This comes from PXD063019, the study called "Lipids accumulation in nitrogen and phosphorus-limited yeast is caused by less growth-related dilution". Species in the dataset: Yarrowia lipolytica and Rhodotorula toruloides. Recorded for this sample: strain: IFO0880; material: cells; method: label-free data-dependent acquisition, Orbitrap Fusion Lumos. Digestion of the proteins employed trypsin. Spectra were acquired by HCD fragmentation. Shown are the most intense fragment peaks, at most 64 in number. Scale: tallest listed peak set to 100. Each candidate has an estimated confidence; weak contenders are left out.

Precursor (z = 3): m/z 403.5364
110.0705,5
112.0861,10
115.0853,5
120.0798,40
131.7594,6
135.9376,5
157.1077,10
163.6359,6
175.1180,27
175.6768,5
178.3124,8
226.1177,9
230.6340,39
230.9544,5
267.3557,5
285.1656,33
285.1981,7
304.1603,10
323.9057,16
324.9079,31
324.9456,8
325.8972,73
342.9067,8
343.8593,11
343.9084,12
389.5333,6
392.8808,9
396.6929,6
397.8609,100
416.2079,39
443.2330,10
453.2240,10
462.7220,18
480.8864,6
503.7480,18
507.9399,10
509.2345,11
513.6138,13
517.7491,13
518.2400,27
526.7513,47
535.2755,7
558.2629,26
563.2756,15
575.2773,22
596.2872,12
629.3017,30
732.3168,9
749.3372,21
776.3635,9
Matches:
- RQMFADRER	0.99
Modified residues: none
Calculated monoisotopic mass: 1207.5880 Da
Mass error: -0.5 ppm
Intensity explained: 63%
Bond coverage: 7 of 8
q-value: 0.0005
Annotation: y1 (175.12), y2 (304.16), y3²⁺ (230.63), y7²⁺ (462.72), y8²⁺ (526.75), b2 (285.17), b3 (416.21), b4 (563.28), b6 (749.34), b7²⁺ (453.22), b8²⁺ (517.75), y1-H2O (157.11), y3-NH3 (443.23), y4-NH3 (558.26), y5-NH3 (629.30), y6-NH3 (776.36), y8-NH3²⁺ (518.24), b6-NH3 (732.32), b8-NH3²⁺ (509.23), p-NH3³⁺ (397.86), Imm-R-NH3 (112.09), Imm-F (120.08)